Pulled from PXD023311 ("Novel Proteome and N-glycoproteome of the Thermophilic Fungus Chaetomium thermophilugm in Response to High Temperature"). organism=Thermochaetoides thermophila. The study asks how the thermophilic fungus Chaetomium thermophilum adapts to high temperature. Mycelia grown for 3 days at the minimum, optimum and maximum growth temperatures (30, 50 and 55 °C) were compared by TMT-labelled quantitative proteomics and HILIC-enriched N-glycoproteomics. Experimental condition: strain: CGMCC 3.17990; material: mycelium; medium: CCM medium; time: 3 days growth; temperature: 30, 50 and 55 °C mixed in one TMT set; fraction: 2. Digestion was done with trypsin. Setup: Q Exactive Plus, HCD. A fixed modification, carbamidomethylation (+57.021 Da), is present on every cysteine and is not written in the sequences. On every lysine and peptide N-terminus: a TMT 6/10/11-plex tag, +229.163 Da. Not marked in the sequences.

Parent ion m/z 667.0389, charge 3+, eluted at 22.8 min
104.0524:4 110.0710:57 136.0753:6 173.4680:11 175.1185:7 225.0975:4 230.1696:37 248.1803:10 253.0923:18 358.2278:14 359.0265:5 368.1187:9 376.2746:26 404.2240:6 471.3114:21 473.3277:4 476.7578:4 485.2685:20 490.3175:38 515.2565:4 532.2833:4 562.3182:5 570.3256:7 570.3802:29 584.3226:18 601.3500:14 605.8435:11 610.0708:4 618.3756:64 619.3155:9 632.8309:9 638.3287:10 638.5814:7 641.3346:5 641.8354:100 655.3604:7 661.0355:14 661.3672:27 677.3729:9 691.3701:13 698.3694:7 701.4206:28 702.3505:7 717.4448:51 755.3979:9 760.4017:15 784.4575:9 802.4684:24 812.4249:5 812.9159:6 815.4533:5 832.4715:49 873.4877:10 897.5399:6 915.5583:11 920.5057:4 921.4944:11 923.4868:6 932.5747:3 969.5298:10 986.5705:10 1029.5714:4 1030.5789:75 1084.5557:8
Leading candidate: QIVMTLDHDVQNK
Probability correct: 0.99
Other candidates: none
Mass error: -1.3 ppm
Intensity explained: 80%
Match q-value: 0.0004
Organism: Chaetomium thermophilum
Neutral mass: 1998.095 Da
Residues the ladder does not order: none
Peaks accounted for:
104.0524 4 imm. M
110.0710 57 imm. H
136.0753 6 ?
173.4680 11 ?
175.1185 7 ?
225.0975 4 internal-DH-CO
230.1696 37 whole tag
248.1803 10 ?
253.0923 18 internal-DH
358.2278 14 b1
359.0265 5 ?
368.1187 9 internal-DHD
376.2746 26 y1
404.2240 6 ?
471.3114 21 b2
473.3277 4 ?
476.7578 4 y6-NH3++
485.2685 20 y6++
490.3175 38 y2
515.2565 4 ?
532.2833 4 ?
562.3182 5 ?
570.3256 7 ?
570.3802 29 b3
584.3226 18 b8++
601.3500 14 y3-NH3
605.8435 11 ?
610.0708 4 ?
618.3756 64 y3
619.3155 9 ?
632.8309 9 b9-H2O++
638.3287 10 ?
638.5814 7 ?
641.3346 5 y9-NH3++
641.8354 100 b9++
655.3604 7 ?
661.0355 14 precursor-H2O+++
661.3672 27 precursor-NH3+++
677.3729 9 ?
691.3701 13 b10++
698.3694 7 ?
701.4206 28 b4
702.3505 7 ?
717.4448 51 y4
755.3979 9 b11++
760.4017 15 ?
784.4575 9 b5-H2O
802.4684 24 b5
812.4249 5 b12++
812.9159 6 ?
815.4533 5 ?
832.4715 49 y5
873.4877 10 ?
897.5399 6 b6-H2O
915.5583 11 b6
920.5057 4 ?
921.4944 11 ?
923.4868 6 ?
932.5747 3 ?
969.5298 10 y6
986.5705 10 ?
1029.5714 4 ?
1030.5789 75 b7
1084.5557 8 y7